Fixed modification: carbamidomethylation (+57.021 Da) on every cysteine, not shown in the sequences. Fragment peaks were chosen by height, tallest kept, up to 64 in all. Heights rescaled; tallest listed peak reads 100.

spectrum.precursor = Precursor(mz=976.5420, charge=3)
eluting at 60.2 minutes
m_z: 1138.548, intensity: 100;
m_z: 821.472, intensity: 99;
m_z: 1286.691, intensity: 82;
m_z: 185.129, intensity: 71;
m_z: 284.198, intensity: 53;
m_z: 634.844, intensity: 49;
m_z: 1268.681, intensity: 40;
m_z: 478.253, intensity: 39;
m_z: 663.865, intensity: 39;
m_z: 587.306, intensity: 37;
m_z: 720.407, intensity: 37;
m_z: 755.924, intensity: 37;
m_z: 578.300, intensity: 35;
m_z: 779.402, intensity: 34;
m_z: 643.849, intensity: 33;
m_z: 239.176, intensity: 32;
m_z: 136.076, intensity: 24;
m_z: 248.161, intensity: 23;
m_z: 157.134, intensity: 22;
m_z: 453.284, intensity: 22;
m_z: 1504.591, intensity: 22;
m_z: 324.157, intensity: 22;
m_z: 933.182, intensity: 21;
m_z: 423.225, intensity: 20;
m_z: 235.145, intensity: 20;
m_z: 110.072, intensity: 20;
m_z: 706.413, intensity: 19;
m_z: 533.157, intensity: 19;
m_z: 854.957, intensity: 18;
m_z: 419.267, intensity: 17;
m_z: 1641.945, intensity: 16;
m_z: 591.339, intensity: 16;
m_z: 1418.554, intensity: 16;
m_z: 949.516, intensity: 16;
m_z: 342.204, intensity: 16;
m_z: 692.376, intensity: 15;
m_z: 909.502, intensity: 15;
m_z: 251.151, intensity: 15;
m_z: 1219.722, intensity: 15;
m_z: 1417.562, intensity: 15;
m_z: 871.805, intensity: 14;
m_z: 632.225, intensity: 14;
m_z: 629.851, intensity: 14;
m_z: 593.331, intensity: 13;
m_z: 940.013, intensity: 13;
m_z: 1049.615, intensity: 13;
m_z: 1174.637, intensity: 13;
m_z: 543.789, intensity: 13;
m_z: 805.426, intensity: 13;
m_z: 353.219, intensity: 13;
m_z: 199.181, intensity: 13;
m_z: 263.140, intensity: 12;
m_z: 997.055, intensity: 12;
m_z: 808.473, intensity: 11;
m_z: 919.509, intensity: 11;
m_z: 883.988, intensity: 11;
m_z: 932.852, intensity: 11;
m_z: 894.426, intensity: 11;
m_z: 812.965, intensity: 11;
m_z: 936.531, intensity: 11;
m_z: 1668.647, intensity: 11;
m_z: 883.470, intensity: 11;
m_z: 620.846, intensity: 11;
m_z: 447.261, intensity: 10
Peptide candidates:
1. LLDVSHNGLHSLPPEVGLLQNLQHLAL, firm, 99%
Precursor error: +0.4 ppm
Matched intensity: 56%
From protein: Volume-regulated anion channel subunit LRRC8E (LRRC8E, Q6NSJ5)
Species: Homo sapiens
Neutral mass: 2926.604 Da
Stretches of unproven order: L1-D3, V4-N7, G8-L9, P14-E15, N21-Q23, H24-L27
Fragment matches:
ion	m/z
imm. H	110.072
y2-H2O	185.129
a2	199.181
internal LH	251.151
internal GLL	284.198
internal PPE	324.157
b3	342.204
internal PPEV	423.225
y4	453.284
b10++	543.789
b11-H2O++	578.300
b11++	587.306
internal PPEVGL	593.331
b12-H2O++	634.844
b12++	643.849
b13++	692.376
b7	779.402
b15++	805.426
y7	808.473
y15-NH3++	812.965
y15++	821.472
b16++	854.957
b17++	883.470
y8-NH3	919.509
y8	936.531
b18++	940.013
b9	949.516
y9	1049.615
y11	1219.722
b12-H2O	1268.681
b12	1286.691
y15	1641.945

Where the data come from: Organism of origin: Homo sapiens. Frag. method: HCD.